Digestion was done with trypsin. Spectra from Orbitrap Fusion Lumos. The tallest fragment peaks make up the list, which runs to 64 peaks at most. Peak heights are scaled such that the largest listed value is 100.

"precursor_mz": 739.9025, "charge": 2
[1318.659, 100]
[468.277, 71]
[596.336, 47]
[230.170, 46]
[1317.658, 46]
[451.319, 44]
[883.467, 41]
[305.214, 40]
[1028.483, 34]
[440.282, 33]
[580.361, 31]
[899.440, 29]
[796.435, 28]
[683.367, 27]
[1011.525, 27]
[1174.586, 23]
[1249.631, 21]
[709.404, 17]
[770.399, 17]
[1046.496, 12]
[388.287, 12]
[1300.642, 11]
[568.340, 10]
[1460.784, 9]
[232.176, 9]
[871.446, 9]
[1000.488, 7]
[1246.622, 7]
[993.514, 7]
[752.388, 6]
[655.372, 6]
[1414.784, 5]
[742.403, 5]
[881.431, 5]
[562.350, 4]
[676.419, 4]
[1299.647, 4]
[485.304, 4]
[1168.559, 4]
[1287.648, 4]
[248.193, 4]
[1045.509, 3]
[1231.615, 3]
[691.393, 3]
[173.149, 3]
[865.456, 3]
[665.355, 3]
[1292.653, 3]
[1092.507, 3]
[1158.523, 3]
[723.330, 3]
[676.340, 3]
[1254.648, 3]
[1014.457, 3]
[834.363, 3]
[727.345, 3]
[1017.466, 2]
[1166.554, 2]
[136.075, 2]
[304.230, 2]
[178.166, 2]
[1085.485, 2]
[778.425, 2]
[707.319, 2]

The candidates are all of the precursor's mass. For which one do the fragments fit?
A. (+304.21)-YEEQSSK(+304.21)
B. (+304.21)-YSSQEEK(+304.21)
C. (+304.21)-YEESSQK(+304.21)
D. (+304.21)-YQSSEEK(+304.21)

D
Matched fragment ions of the b and y series: 4 for A, 8 for B, 4 for C and 12 for D.

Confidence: 99%
Assignments:
| m/z | ion |
|---|---|
| 136.075 | immonium Y |
| 305.214 | intact tag |
| 440.282 | a1 |
| 451.319 | y1 |
| 468.277 | b1 |
| 562.350 | y2-18 |
| 568.340 | a2 |
| 580.361 | y2 |
| 596.336 | b2 |
| 655.372 | a3 |
| 665.355 | b3-18 |
| 683.367 | b3 |
| 691.393 | y3-18 |
| 709.404 | y3 |
| 742.403 | a4 |
| 752.388 | b4-18 |
| 770.399 | b4 |
| 778.425 | y4-18 |
| 796.435 | y4 |
| 865.456 | y5-18 |
| 871.446 | a5 |
| 881.431 | b5-18 |
| 883.467 | y5 |
| 899.440 | b5 |
| 993.514 | y6-18 |
| 1000.488 | a6 |
| 1011.525 | y6 |
| 1028.483 | b6 |